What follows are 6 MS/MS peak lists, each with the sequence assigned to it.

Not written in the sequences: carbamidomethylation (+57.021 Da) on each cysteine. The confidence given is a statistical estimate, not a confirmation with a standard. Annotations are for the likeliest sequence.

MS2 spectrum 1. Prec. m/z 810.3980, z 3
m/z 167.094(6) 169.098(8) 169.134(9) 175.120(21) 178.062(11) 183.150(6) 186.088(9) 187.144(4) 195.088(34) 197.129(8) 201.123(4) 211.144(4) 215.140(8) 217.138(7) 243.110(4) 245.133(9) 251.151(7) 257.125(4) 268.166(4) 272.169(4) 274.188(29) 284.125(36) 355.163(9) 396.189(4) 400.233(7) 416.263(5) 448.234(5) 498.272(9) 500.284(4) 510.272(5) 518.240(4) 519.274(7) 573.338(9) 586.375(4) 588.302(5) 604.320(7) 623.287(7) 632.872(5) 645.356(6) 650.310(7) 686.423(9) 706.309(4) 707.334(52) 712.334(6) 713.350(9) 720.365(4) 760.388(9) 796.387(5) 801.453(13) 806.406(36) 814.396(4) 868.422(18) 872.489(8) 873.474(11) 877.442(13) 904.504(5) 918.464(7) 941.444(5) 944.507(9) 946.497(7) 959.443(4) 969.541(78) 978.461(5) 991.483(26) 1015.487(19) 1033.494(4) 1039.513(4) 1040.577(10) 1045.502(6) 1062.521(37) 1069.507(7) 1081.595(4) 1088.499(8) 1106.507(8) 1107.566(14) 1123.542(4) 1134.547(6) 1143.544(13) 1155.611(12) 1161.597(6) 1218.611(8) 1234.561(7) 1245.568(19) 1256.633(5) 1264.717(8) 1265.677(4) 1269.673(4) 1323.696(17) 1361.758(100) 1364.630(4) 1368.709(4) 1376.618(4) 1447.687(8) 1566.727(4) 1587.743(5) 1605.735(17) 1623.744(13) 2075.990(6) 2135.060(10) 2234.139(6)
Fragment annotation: {"175.120": "y1", "274.188": "y2", "573.338": "y5", "686.423": "y6", "801.453": "y7", "872.489": "y8", "969.541": "y9", "1040.577": "y10", "1155.611": "y11", "1323.696": "y13", "215.140": "b2", "713.350": "b8", "814.396": "b9", "1106.507": "b11", "197.129": "b2-H2O", "268.166": "b3-H2O", "796.387": "b9-H2O", "959.443": "b10-H2O", "1088.499": "b11-H2O", "187.144": "a2", "284.125": "internal-ADP", "355.163": "internal-PADA"}
First choice: LTADPSGATYEPADAPADLALDVR - 99%
PTMs: none | Bond coverage: 13 of 23 | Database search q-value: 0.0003 | From protein: Enhanced intracellular survival protein (eis1, A0ABY3YVV7) | Order not shown by the fragments: L1-T2, A3-A8, Y10-E11, P12-A13, A20-D22

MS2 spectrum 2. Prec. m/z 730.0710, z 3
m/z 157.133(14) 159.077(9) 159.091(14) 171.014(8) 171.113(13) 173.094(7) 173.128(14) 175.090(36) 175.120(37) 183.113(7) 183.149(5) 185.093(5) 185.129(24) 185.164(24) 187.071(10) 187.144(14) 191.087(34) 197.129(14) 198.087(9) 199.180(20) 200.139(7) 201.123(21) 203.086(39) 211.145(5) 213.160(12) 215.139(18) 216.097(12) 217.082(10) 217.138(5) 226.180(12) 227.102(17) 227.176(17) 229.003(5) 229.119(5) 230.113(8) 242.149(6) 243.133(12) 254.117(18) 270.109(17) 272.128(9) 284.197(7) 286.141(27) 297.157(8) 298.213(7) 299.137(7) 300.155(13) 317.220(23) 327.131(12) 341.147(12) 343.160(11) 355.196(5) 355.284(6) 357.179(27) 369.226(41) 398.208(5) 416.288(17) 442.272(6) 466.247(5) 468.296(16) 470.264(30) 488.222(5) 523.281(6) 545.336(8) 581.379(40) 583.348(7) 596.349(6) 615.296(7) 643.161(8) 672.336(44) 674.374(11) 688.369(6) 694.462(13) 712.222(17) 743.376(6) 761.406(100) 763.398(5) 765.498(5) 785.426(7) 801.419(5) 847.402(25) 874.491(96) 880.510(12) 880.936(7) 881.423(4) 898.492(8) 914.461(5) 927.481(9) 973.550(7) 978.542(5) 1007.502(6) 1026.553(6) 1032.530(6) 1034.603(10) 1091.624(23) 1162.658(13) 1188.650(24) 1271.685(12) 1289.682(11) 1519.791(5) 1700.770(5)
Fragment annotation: {"175.120": "y1", "369.226": "y3", "468.296": "y4", "581.379": "y5", "694.462": "y6", "765.498": "y7", "1034.603": "y10", "1091.624": "y11", "1162.658": "y12", "185.129": "b2", "927.481": "b10", "1026.553": "b11", "157.133": "a2"}
First choice: IAATVGGEEVVAGPGDAIIVPPR - 99%
PTMs: none | Bond coverage: 11 of 22 | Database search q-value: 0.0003 | From protein: Cupin domain protein (SRIMR7_40195, A0ABY3ZIZ9) | Order not shown by the fragments: I1-A2, A3-V10, P14-D16
Likely co-fragmented peptide: AMLGDIAILTGGTVISEEVGLK (3+), giving b2 203.086, y3 317.220, y4 416.288, b5 488.222, b7 672.336, y6 674.374, y7 761.406, b8 785.426, y8 874.491, y12 1188.650

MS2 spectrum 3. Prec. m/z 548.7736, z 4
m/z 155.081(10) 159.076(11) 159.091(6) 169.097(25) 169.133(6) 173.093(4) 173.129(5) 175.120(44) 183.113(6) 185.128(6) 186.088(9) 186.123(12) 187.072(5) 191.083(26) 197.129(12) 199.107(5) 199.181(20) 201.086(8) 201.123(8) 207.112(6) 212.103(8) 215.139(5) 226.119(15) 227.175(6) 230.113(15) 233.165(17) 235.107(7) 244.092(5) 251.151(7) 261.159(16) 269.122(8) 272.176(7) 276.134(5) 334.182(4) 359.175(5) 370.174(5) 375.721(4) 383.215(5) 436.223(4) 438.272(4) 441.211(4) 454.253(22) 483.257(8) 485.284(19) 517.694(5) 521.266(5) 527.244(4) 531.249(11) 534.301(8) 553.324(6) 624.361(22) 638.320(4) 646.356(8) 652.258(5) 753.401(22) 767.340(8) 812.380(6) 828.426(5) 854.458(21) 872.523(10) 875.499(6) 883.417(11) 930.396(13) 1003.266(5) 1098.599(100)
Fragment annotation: {"175.120": "y1", "383.215": "y3", "454.253": "y4", "553.324": "y5", "624.361": "y6", "753.401": "y7", "854.458": "y8", "201.123": "b2", "183.113": "b2-H2O", "483.257": "b6-H2O", "173.129": "a2", "212.103": "internal-GAT-H2O", "230.113": "internal-GAT", "276.134": "internal-GAF"}
First choice: LSAGATAQDFTGAFTEAVAAHR - 90%
PTMs: none | Bond coverage: 8 of 21 | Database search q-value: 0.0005 | From protein: Catalase (katE, A0ABY3ZCM1) | Order not shown by the fragments: L1-S2, A3-F14, A20-H21

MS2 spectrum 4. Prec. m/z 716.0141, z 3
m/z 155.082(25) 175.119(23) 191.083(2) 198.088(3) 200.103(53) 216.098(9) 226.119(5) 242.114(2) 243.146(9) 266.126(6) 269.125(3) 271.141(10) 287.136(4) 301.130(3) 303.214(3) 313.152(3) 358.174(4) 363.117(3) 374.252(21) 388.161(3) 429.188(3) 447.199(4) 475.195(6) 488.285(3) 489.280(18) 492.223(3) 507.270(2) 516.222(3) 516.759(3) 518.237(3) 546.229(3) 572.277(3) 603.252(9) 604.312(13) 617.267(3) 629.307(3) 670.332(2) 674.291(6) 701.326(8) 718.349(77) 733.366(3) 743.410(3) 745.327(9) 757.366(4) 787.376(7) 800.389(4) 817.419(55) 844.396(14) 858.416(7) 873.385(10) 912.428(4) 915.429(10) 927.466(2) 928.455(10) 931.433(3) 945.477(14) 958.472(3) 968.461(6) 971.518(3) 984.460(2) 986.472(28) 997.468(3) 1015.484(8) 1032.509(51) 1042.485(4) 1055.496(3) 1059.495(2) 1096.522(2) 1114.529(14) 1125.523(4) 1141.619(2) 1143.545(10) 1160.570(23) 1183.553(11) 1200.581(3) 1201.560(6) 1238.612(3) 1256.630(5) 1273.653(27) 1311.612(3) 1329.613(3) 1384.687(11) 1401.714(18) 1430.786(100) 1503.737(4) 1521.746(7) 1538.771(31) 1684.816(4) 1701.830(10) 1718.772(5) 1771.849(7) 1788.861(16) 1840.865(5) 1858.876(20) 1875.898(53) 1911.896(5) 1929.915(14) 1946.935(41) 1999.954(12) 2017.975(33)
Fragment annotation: {"175.119": "y1", "303.214": "y2", "374.252": "y3", "489.280": "y4", "604.312": "y5", "718.349": "y6", "817.419": "y7", "945.477": "y8", "1032.509": "y9", "516.759": "y9++", "1160.570": "y10", "1273.653": "y11", "1401.714": "y12", "1538.771": "y13", "1701.830": "y14", "1788.861": "y15", "1875.898": "y16", "1946.935": "y17", "2017.975": "y18", "200.103": "b3", "271.141": "b4", "358.174": "b5", "745.327": "b8", "873.385": "b9", "986.472": "b10", "1114.529": "b11", "1201.560": "b12", "1329.613": "b13", "701.326": "y6-NH3", "800.389": "y7-NH3", "927.466": "y8-H2O", "928.455": "y8-NH3", "1015.484": "y9-NH3", "1143.545": "y10-NH3", "572.277": "y10-NH3++", "1256.630": "y11-NH3", "1384.687": "y12-NH3", "1521.746": "y13-NH3", "1684.816": "y14-NH3", "1771.849": "y15-NH3", "1858.876": "y16-NH3", "1929.915": "y17-NH3", "1999.954": "y18-H2O", "968.461": "b10-H2O", "1096.522": "b11-H2O", "1183.553": "b12-H2O", "1311.612": "b13-H2O", "243.146": "a4", "958.472": "a10", "198.088": "internal-QS-H2O", "216.098": "internal-QS", "266.126": "internal-HQ", "301.130": "internal-YH", "388.161": "internal-SYH", "429.188": "internal-YHQ", "475.195": "internal-SSYH", "507.270": "internal-HQLQ", "516.222": "internal-SYHQ"}
First choice: GAAASSYHQLQSQVNDDAKR - 99%
PTMs: none | Bond coverage: 18 of 19 | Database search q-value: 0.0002 | From protein: ESAT-6-like protein (SRIMR7_10670, A0ABY3YXV3) | Order not shown by the fragments: G1-A2

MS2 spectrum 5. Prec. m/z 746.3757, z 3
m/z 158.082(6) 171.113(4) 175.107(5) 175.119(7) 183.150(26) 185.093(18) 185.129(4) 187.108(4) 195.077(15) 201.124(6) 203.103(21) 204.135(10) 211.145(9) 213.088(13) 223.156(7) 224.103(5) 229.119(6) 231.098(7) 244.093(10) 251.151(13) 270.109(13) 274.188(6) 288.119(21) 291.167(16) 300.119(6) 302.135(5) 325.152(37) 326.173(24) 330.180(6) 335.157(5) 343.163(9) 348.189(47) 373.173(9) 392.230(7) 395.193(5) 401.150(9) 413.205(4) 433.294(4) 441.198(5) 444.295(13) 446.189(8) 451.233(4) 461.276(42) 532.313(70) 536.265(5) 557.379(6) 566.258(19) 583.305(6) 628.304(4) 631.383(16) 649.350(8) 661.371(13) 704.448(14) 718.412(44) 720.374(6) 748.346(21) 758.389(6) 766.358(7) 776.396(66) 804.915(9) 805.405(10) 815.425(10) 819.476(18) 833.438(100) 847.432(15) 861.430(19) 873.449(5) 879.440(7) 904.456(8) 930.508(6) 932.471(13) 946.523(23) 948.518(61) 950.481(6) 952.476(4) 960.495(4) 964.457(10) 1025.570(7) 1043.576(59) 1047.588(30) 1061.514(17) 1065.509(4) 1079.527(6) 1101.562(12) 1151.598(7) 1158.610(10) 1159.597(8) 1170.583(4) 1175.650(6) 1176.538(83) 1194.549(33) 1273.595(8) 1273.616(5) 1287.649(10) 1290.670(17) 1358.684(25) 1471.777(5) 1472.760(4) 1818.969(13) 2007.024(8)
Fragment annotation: {"204.135": "y2", "291.167": "y3", "348.189": "y4", "461.276": "y5", "532.313": "y6", "631.383": "y7", "718.412": "y8", "833.438": "y9", "946.523": "y10", "1043.576": "y11", "1158.610": "y12", "1287.649": "y13", "1358.684": "y14", "1471.777": "y15", "804.915": "y16++", "1818.969": "y18", "2007.024": "y20", "231.098": "b2", "288.119": "b3", "766.358": "b7", "879.440": "b8", "950.481": "b9", "1079.527": "b10", "1194.549": "b11", "187.108": "y2-NH3", "330.180": "y4-H2O", "815.425": "y9-H2O", "1025.570": "y11-H2O", "213.088": "b2-H2O", "270.109": "b3-H2O", "401.150": "b4-H2O", "748.346": "b7-H2O", "861.430": "b8-H2O", "932.471": "b9-H2O", "1061.514": "b10-H2O", "1176.538": "b11-H2O", "1273.595": "b12-H2O", "203.103": "a2", "171.113": "internal-VA", "183.150": "internal-PI-CO", "185.129": "internal-IA", "201.124": "internal-LD-CO", "211.145": "internal-PI", "223.156": "internal-IH-CO", "229.119": "internal-LD", "251.151": "internal-IH", "302.135": "internal-DSV", "326.173": "internal-DPL", "373.173": "internal-DSVA", "413.205": "internal-PLDS", "441.198": "internal-DPLD", "451.233": "internal-HIAE", "661.371": "internal-PIHIAE"}
First choice: ETGMPIHIAEDPLDSVALGSGK - 99%
PTMs: none | Bond coverage: 18 of 21 | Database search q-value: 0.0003 | From protein: Cell shape-determining protein MreB (mreB2, A0ABY3Z675) | Order not shown by the fragments: E1-T2, P5-I6, G21-K22

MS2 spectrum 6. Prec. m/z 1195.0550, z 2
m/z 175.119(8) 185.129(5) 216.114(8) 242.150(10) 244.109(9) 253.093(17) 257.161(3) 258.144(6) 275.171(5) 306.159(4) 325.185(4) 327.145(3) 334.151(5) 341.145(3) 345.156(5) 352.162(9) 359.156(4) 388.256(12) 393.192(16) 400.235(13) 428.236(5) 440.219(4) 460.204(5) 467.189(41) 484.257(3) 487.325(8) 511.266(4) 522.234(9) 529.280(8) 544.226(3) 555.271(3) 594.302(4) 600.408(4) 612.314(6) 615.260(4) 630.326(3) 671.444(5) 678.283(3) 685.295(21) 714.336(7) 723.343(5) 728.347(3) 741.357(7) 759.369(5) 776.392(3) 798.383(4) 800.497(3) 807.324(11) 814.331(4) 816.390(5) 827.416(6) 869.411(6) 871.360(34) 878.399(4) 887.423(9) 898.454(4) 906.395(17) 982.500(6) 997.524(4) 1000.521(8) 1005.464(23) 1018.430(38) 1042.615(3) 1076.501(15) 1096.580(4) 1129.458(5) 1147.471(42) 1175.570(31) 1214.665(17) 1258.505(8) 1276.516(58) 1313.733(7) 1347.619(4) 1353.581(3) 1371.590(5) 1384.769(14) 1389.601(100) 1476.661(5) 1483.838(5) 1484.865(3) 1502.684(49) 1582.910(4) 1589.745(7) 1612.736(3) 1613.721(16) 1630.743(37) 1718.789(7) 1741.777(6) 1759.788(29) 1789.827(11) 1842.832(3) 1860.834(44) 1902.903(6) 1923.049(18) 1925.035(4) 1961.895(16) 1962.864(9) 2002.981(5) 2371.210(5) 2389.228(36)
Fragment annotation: {"175.119": "y1", "306.159": "y2", "393.192": "y3", "522.234": "y4", "685.295": "y5", "871.360": "y7", "1018.430": "y8", "1147.471": "y9", "1276.516": "y10", "1389.601": "y11", "1502.684": "y12", "1630.743": "y13", "1759.788": "y14", "1860.834": "y15", "1961.895": "y16", "185.129": "b2", "242.150": "b3", "529.280": "b5", "630.326": "b6", "759.369": "b7", "887.423": "b8", "1129.458": "y9-H2O", "1258.505": "y10-H2O", "1371.590": "y11-H2O", "1612.736": "y13-H2O", "1613.721": "y13-NH3", "1741.777": "y14-H2O", "1842.832": "y15-H2O", "511.266": "b5-H2O", "612.314": "b6-H2O", "741.357": "b7-H2O", "869.411": "b8-H2O", "982.500": "b9-H2O", "216.114": "internal-GW-CO", "244.109": "internal-GW", "327.145": "internal-GWT-H2O", "341.145": "internal-TEQ-H2O", "345.156": "internal-GWT", "359.156": "internal-TEQ", "460.204": "internal-TTEQ"}
First choice: ALGWTTEQILEEFGEYESMR - 99%
PTMs: none | Bond coverage: 17 of 19 | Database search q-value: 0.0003 | From protein: DNA-directed RNA polymerase subunit beta (rpoB, A0ABY3Z409) | Order not shown by the fragments: A1-L2, G14-E15

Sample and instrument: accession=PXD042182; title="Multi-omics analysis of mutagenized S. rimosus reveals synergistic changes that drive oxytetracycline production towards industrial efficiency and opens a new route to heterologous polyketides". This sample is of Streptomyces rimosus subsp. rimosus origin. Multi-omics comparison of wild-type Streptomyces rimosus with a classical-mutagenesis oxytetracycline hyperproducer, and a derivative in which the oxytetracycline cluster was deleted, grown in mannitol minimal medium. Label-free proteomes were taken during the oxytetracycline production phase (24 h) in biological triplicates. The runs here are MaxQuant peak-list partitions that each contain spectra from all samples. Cleavage enzyme: trypsin. Spectra from Q Exactive HF. Fragment peaks have been charge-reduced to 1+ wherever their charge could be determined.